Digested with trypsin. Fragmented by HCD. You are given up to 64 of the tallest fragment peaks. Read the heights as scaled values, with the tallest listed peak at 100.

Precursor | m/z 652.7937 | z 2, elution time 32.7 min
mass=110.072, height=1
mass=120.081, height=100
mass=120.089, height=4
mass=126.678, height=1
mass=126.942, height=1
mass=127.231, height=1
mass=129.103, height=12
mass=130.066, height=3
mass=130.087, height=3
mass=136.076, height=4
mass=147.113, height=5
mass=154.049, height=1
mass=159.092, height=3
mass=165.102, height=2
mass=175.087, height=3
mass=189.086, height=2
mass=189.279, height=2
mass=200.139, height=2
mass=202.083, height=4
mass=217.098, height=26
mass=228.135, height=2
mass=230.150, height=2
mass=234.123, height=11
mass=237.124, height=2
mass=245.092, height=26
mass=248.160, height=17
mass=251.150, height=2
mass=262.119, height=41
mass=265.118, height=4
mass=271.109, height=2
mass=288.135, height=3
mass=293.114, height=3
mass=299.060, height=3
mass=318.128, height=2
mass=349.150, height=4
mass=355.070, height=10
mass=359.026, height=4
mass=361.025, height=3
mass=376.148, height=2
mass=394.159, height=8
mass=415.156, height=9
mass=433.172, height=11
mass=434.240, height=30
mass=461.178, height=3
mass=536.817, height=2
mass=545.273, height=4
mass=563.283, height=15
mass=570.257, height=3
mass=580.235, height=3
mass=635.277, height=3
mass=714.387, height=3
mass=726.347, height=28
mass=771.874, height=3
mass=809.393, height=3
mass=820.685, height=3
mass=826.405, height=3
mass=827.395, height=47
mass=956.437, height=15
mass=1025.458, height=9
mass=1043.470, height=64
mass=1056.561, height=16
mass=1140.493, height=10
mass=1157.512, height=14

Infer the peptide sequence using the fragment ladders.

Precursor m/z 652.7937, charge 2+, neutral mass 1303.573 Da.

In the y series, reading runs from the C-terminus and begins at water plus a proton (19.018):
y1 147.113: +128.095 = K
y2 248.160: +101.047 = T
y3 434.240: +186.080 = W
y4 563.283: +129.043 = tentatively E
y5 726.347: +163.064 = Y
y6 827.395: +101.048 = T
y7 956.437: +129.042 = E
y8 1043.470: +87.033 = S
y9 1157.512: +114.042 = N
From the final y ion to the full peptide (MH+): 147.07 = F

The b ladder begins at 1.007 (a proton) and is read from the N-terminus:
b2 262.119: +261.112 = possibly F + N (order not shown)
b3 349.150: +87.031 = S

Reading, N- to C-terminus: FNSETY(129.043 Da)WTK (unresolved stretches are given as masses).

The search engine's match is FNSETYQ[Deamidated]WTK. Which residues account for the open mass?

- Q[Deamidated]: calculated 129.043, observed 129.043
Calculated mass 1303.572 Da; observed 1303.573 Da.

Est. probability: 99%
Fragment matches:
ion	m/z
imm F	120.081
y1-H2O	129.103
y1-NH3	130.087
imm Y	136.076
y1	147.113
imm W	159.092
internal NS	202.083
y2-H2O	230.150
a2	234.123
internal TY-CO	237.124
b2-NH3	245.092
y2	248.160
b2	262.119
internal TY	265.118
internal WT	288.135
internal YQ[Deamidated]	293.114
internal SET	318.128
b3	349.150
internal ETY-H2O	376.148
internal ETY	394.159
y3	434.240
y4-H2O	545.273
y4	563.283
y9-H2O 2+	570.257
y5	726.347
y6	827.395
y7	956.437
y8-H2O	1025.458
y8	1043.470
y9-NH3	1140.493
y9	1157.512